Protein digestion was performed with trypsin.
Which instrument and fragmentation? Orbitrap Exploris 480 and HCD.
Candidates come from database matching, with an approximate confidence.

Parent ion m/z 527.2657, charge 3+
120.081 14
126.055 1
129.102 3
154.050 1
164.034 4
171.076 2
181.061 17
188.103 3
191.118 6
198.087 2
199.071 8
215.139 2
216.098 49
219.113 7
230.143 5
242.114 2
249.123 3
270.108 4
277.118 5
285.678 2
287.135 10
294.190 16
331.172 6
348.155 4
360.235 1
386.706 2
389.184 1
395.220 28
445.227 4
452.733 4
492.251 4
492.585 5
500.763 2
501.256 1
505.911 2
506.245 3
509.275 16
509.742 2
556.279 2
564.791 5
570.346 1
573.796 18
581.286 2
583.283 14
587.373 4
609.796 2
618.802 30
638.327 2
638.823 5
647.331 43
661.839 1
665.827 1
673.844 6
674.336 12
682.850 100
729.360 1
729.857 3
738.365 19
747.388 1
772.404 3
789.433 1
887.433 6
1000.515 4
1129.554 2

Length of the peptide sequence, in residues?
Length: 14 residues.

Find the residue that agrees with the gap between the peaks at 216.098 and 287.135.
Delta = 71.037; match: alanine (A) (residue mass 71.037).

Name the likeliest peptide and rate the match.
1. SQAFELDSDARRGK [0.99]

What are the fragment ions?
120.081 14 imm F
126.055 1 ?
129.102 3 y1-H2O
154.050 1 ?
164.034 4 ?
171.076 2 ?
181.061 17 ?
188.103 3 a2
191.118 6 AF-CO internal
198.087 2 b2-H2O
199.071 8 b2-NH3
215.139 2 ?
216.098 49 b2
219.113 7 AF internal
230.143 5 ?
242.114 2 ?
249.123 3 FE-CO internal
270.108 4 b3-NH3
277.118 5 FE internal
285.678 2 y5-NH3 2+
287.135 10 b3
294.190 16 y5 2+
331.172 6 ?
348.155 4 AFE internal
360.235 1 y3
386.706 2 y7-NH3 2+
389.184 1 ?
395.220 28 y7 2+
445.227 4 ?
452.733 4 y8 2+
492.251 4 ?
492.585 5 ?
500.763 2 y9-NH3 2+
501.256 1 ?
505.911 2 ?
506.245 3 ?
509.275 16 y9 2+
509.742 2 ?
556.279 2 ?
564.791 5 y10-H2O 2+
570.346 1 y5-NH3
573.796 18 y10 2+
581.286 2 ?
583.283 14 ?
587.373 4 y5
609.796 2 ?
618.802 30 ?
638.327 2 y11-H2O 2+
638.823 5 y11-NH3 2+
647.331 43 y11 2+
661.839 1 ?
665.827 1 ?
673.844 6 y12-H2O 2+
674.336 12 y12-NH3 2+
682.850 100 y12 2+
729.360 1 ?
729.857 3 ?
738.365 19 y13-NH3 2+
747.388 1 ?
772.404 3 y7-NH3
789.433 1 y7
887.433 6 y8-NH3
1000.515 4 y9-NH3
1129.554 2 y10-NH3